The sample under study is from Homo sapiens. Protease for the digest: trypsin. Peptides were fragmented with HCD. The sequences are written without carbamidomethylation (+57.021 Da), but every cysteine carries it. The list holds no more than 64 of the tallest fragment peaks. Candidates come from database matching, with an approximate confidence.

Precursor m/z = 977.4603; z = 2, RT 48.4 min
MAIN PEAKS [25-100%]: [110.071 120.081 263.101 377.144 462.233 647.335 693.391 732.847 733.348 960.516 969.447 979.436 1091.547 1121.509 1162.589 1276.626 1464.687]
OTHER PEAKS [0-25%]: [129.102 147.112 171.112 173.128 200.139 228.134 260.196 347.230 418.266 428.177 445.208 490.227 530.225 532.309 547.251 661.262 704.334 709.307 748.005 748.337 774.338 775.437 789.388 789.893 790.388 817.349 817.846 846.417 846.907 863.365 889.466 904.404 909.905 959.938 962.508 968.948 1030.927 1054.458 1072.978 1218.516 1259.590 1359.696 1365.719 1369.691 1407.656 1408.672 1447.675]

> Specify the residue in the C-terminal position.
K = lysine.

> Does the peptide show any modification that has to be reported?
No.

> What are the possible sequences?
FDNIGMNAMANKDNASLK
Assignment confidence: 99%

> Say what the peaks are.
120.081 imm. F, 129.102 y(1)-H2O+, 147.112 y(1)+, 171.112 int IG, 200.139 int NI-CO, 228.134 int NI, 260.196 y(2)+, 263.101 b(2)+, 347.230 y(3)+, 377.144 b(3)+, 418.266 y(4)+, 462.233 a(4)+, 490.227 b(4)+, 530.225 b(5)-NH3+, 532.309 y(5)+, 547.251 b(5)+, 647.335 y(6)+, 661.262 b(6)-NH3+, 704.334 y(13)++, 732.847 y(14)++, 733.348 y(14)++ isotope, 775.437 y(7)+, 789.388 y(15)++, 789.893 y(15)++ isotope, 790.388 y(15)++ 2nd isotope, 846.417 y(16)++, 863.365 b(8)+, 889.466 y(8)+, 904.404 b(17)++, 960.516 y(9)+, 968.948 precursor-NH3++, 969.447 precursor-NH3++ isotope, 1091.547 y(10)+, 1162.589 y(11)+, 1259.590 y(12)-NH3+, 1276.626 y(12)+, 1407.656 y(13)+, 1408.672 y(13)+ isotope, 1447.675 y(14)-NH3+, 1464.687 y(14)+

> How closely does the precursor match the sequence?
Calculated m/z: 977.4615; error: -1.2 ppm.

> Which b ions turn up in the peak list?
b2, b3, b4, b5, b8 and b17.

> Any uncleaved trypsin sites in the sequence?
1 found, after K12.

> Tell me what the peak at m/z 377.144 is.
The peak at m/z 377.144 belongs to b(3)+, i.e. the first 3 residues (FDN), charge 1+.